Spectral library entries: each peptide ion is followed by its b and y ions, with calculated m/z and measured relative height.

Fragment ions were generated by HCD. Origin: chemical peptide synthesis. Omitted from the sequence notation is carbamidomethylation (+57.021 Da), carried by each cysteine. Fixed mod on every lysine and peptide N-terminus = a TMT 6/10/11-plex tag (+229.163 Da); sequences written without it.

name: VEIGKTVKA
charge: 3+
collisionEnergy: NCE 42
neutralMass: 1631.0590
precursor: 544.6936
Mz: [329.239, 447.313, 458.281, 493.326, 502.847, 531.358, 543.850, 546.381, 571.365, 587.900, 593.384, 628.387, 647.429, 652.421, 1061.708, 1303.835]
height: [60, 52, 100, 16, 6, 48, 17, 31, 31, 33, 23, 12, 43, 63, 10, 6]
ion: ["b1", "y2", "b2", "b5++", "y5++", "y6++", "b6++", "y3", "b3", "y7++", "b7++", "b4", "y4", "y8++", "y6", "y8"]

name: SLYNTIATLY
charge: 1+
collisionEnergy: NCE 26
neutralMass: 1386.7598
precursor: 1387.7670
Mz: [317.202, 430.286, 593.350, 707.393, 808.440, 921.524, 992.561, 1093.609, 1206.693]
height: [4, 11, 19, 21, 53, 100, 97, 94, 69]
ion: ["b1", "b2", "b3", "b4", "b5", "b6", "b7", "b8", "b9"]

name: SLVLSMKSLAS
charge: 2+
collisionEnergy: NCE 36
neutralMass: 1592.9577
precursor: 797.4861
Mz: [177.087, 317.202, 430.286, 529.355, 609.388, 642.439, 652.904, 709.446, 729.471, 734.461, 744.965, 860.511, 865.501, 952.534, 1065.618, 1164.686, 1277.770, 1304.801]
height: [2, 56, 76, 87, 61, 49, 96, 100, 31, 20, 100, 11, 18, 40, 38, 20, 12, 2]
ion: ["y2", "b1", "b2", "b3", "b7++", "b4", "b8++", "b9++", "b5", "y5", "b10++", "b6", "y6", "y7", "y8", "y9", "y10", "b8"]